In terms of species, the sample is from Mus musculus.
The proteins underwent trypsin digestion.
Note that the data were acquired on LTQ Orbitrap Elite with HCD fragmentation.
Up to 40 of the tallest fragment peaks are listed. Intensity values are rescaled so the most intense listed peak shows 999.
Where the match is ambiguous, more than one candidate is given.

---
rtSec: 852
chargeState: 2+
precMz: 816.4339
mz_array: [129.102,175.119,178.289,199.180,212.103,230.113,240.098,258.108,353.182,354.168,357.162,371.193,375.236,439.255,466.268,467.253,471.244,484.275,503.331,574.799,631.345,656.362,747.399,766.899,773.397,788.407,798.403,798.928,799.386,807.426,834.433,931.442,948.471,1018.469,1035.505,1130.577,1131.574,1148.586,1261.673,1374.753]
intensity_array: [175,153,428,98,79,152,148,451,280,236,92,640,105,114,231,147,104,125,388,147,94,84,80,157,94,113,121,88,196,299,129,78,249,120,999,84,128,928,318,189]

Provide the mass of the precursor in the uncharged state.
First m/z − 1.00728, then × 2: 1630.853 Da.

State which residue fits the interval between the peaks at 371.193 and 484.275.
With a residue mass of 113.084, leucine or isoleucine (L/I) matches the gap of 113.082.

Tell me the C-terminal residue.
It is arginine (R).

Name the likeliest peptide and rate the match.
QELILSNSEDKSIR
Assignment confidence: firm

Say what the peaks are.
1035.505 y9, 1148.586 y10, 371.193 b3, 258.108 b2, 503.331 y4, 1261.673 y11, 807.426 prec-H2O²⁺, 353.182 b3-H2O, 948.471 y8, 354.168 b3-NH3, 466.268 b4-H2O, 1374.753 y12, 175.119 y1, 230.113 a2, 240.098 b2-H2O, 574.799 y10²⁺, 467.253 b4-NH3, 834.433 y7, 1131.574 y10-NH3, 484.275 b4, 1018.469 y9-NH3, 375.236 y3, 631.345 y11²⁺, 1130.577 y10-H2O, 747.399 y6, 931.442 y8-NH3

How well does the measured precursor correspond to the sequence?
Error in ppm: +0.4 (calculated m/z 816.4336).

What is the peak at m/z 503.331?
Peak m/z 503.331 -> y4: the last 4 residues (KSIR), charge 1+.

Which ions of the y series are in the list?
y1, y3, y4, y6, y7, y8, y9, y10, y11 and y12.